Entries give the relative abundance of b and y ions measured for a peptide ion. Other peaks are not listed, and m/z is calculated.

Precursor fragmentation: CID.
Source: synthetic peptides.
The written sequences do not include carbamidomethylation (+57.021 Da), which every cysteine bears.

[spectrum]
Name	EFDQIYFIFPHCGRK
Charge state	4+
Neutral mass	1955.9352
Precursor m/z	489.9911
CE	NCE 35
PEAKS
260.637 (I=20) <y4²⁺>
301.154 (I=30) <y7³⁺>
303.214 (I=10) <y2>
338.848 (I=60) <y8³⁺>
377.693 (I=140) <y6²⁺>
387.871 (I=200) <y9³⁺>
442.225 (I=270) <y10³⁺>
451.227 (I=160) <y7²⁺>
507.769 (I=400) <y8²⁺>
520.204 (I=90) <b4>
522.606 (I=40) <y12³⁺>
560.949 (I=150) <y13³⁺>
581.303 (I=1000) <y9²⁺>
604.284 (I=30) <b14³⁺>
633.288 (I=110) <b5>
657.325 (I=50) <y5>
662.835 (I=320) <y10²⁺>
719.377 (I=20) <y11²⁺>
796.351 (I=40) <b6>

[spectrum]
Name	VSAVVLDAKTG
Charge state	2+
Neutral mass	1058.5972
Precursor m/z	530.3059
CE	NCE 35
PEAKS
177.087 (I=280) <y2>
187.108 (I=60) <b2>
258.145 (I=160) <b3>
302.669 (I=40) <y6²⁺>
305.182 (I=120) <y3>
357.213 (I=470) <b4>
376.219 (I=190) <y4>
437.256 (I=30) <y9²⁺>
442.266 (I=100) <b9²⁺>
456.282 (I=510) <b5>
480.772 (I=80) <y10²⁺>
491.246 (I=560) <y5>
492.790 (I=700) <b10²⁺>
569.366 (I=350) <b6>
604.330 (I=970) <y6>
684.393 (I=180) <b7>
703.398 (I=970) <y7>
755.430 (I=280) <b8>
802.467 (I=190) <y8>
873.504 (I=230) <y9>
883.525 (I=1000) <b9>
960.536 (I=50) <y10>
984.572 (I=10) <b10>

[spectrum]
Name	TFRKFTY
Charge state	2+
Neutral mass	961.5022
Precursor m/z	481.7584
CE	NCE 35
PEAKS
182.081 (I=431) <y1>
249.123 (I=196) <b2>
267.163 (I=20) <b4²⁺>
283.129 (I=686) <y2>
340.698 (I=177) <b5²⁺>
391.221 (I=1000) <b6²⁺>
405.224 (I=177) <b3>
430.197 (I=196) <y3>
431.235 (I=59) <y6²⁺>
533.319 (I=765) <b4>
558.292 (I=59) <y4>
680.388 (I=784) <b5>
781.436 (I=216) <b6>

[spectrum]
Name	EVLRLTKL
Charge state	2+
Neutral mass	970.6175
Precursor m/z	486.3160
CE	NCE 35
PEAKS
229.118 (I=10) <b2>
260.197 (I=20) <y2>
356.721 (I=10) <b6²⁺>
372.261 (I=10) <y6²⁺>
420.769 (I=1000) <b7²⁺>
421.795 (I=110) <y7²⁺>
474.329 (I=10) <y4>
611.388 (I=20) <b5>
630.430 (I=20) <y5>
712.435 (I=60) <b6>
743.514 (I=40) <y6>
840.530 (I=140) <b7>